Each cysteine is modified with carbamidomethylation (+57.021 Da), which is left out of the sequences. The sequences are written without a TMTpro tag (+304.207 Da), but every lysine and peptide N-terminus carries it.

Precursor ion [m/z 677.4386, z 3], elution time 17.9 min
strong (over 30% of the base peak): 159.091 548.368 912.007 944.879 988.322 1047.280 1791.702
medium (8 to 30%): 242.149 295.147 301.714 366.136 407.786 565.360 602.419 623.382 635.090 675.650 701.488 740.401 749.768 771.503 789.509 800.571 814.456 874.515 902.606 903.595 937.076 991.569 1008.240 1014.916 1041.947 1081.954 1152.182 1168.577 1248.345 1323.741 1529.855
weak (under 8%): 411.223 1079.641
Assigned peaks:
548.368,y2
789.509,y4
902.606,y5
602.419,b3
701.488,b4
771.503,y4-H2O
159.091,imm. W
Best candidate: ILAVLQWLQLPK (prob. 0.90)
Theoretical neutral mass: 2029.2949 Da | Error: -0.5 ppm | Bond coverage: 5 of 11 | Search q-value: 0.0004 | Protein match: Ectonucleotide pyrophosphatase/phosphodiesterase family member 1 (ENPP1, P22413) | Measured neutral mass: 2029.294 Da | Residues the ladder does not order: I1-A3, L5-W7, Q9-L10, P11-K12

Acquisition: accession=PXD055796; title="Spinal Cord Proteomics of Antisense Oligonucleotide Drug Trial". The biological material was derived from Homo sapiens. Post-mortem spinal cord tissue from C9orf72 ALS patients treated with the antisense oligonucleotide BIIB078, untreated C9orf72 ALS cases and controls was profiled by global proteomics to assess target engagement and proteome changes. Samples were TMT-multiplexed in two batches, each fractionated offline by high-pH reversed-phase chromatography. Sample details: run type: fraction series; material: spinal cord tissue; extract: high-pH reversed-phase peptide fraction; fraction: 86. Proteins were cut into peptides with trypsin. Instrument = Orbitrap Astral; fragmentation = HCD.